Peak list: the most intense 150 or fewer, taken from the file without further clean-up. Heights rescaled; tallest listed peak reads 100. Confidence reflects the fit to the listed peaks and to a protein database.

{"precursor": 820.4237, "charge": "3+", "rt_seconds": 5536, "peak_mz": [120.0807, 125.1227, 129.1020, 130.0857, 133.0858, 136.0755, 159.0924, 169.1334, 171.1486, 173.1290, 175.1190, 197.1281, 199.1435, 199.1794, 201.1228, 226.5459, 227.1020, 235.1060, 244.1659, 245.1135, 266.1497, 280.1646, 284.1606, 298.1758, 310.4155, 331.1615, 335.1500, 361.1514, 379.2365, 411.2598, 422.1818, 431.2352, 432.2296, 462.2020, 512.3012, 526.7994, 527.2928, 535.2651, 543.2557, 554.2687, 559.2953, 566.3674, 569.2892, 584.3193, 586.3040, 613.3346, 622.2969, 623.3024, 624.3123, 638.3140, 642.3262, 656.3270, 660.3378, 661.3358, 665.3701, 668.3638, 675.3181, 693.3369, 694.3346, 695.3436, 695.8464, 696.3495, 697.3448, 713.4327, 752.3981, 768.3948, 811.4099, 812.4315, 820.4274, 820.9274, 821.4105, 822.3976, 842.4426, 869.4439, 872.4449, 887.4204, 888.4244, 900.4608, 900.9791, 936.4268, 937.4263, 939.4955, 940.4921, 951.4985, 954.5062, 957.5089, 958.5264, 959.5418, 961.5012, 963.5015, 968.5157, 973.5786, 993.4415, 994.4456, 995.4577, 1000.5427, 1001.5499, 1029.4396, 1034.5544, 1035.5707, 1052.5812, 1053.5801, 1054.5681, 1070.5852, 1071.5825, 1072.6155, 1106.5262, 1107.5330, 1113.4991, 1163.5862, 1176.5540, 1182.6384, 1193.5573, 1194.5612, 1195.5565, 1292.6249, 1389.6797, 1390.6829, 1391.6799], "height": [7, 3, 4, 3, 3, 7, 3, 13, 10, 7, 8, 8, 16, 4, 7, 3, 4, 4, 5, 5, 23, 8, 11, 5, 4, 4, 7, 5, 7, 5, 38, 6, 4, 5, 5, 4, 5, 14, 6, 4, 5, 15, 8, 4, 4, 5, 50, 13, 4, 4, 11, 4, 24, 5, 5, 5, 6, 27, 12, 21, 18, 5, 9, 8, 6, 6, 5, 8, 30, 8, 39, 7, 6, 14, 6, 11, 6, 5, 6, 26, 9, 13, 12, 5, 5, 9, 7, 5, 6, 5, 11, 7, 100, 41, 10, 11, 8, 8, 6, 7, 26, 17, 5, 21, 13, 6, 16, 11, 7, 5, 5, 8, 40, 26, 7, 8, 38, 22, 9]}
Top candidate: VVMTQTPLSLPVSLGDQASISC(cam)R (very high)
Formula: C104H179N29O35S2
Explained intensity: 69%
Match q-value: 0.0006
Measured neutral mass: 2458.249 Da
Peptide ends: one end was not made by the enzyme
Residues the ladder does not order: M3-T4, P7-S9, D16-Q17
Fragment matches:
y1: 175.1190
y2: 335.1500
y3: 422.1818
y4: 535.2651
y5: 622.2969
y6: 693.3369
y8: 936.4268
y9: 993.4415
y10: 1106.5262
y11: 1193.5573
y12: 1292.6249
y13: 1389.6797
y13^2+: 695.3436
y17^2+: 900.4608
b2: 199.1435
b4: 431.2352
b5: 559.2953
b6: 660.3378
b9: 957.5089
b10: 1070.5852
y6-H2O: 675.3181
b6-H2O: 642.3262
b9-H2O: 939.4955
b10-H2O: 1052.5812
a2: 171.1486
parent^3+: 820.4274
int(PV-CO): 169.1334
int(LS-CO): 173.1290
int(PV): 197.1281
int(LS): 201.1228
int(PVS-H2O): 266.1497
int(PLS-H2O): 280.1646
int(PVS): 284.1606
int(PLS): 298.1758
int(TQT): 331.1615
int(MTQ): 361.1514
int(PLSL): 411.2598
int(MTQT): 462.2020
int(PVSLGD): 569.2892
y5 isotope: 623.3024
b6 isotope: 661.3358
y6 isotope: 694.3346
y13^2+ isotope: 695.8464
y13^2+ 2nd isotope: 696.3495
y8 isotope: 937.4263
b9-H2O isotope: 940.4921
y9 isotope: 994.4456
y9 2nd isotope: 995.4577
b10-H2O isotope: 1053.5801
b10 isotope: 1071.5825
y10 isotope: 1107.5330
y11 isotope: 1194.5612
y11 2nd isotope: 1195.5565
y13 isotope: 1390.6829
y13 2nd isotope: 1391.6799

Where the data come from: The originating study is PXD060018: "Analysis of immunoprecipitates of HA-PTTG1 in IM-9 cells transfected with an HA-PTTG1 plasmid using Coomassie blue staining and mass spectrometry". Taxon: Homo sapiens. The sample: strain: IM-9; material: cells; genotype: overexpression of HA-PTTG1; treatment: anti-HA immunoprecipitation (bait HA-PTTG1); extract: anti-HA agarose immunoprecipitate, SDS-PAGE gel bands. The protease used was trypsin. Which instrument and fragmentation? LTQ Orbitrap and HCD.